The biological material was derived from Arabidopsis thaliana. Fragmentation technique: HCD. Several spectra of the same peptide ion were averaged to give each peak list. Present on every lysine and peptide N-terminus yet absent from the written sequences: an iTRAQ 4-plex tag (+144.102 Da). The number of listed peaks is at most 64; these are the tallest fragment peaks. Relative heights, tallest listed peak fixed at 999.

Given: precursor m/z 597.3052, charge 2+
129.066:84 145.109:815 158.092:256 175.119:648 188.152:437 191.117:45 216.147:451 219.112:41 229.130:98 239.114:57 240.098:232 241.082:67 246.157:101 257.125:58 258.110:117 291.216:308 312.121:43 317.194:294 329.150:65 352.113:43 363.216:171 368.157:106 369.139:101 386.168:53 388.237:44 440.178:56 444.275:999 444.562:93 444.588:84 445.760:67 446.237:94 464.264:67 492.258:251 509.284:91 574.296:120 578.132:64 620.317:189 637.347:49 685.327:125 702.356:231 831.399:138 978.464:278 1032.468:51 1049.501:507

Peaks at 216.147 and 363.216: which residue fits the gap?
Delta = 147.069; match: phenylalanine (F) (residue mass 147.068).

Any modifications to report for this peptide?
The answer is no.

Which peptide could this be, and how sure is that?
* AFEQQEAAR: 0.99

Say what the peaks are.
cleaved tag 145.109, y1-NH3 158.092, y1 175.119, a1 188.152, b1 216.147, y2-NH3 229.130, int(EQ-H2O) 240.098, y2 246.157, int(QQ) 257.125, int(EQ) 258.110, y3 317.194, int(QEA) 329.150, b2 363.216, int(EQQ-H2O) 368.157, int(EQQ) 386.168, y4 446.237, a3 464.264, b3 492.258, y5 574.296, b4 620.317, y6-NH3 685.327, y6 702.356, y7 831.399, y8 978.464

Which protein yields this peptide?
Protein REDUCED CHLOROPLAST COVERAGE 1 (REC1, F4HS99), residues 1103 to 1111.

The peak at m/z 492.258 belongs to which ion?
m/z 492.258 = b3; the first 3 residues (AFE), charge 1+.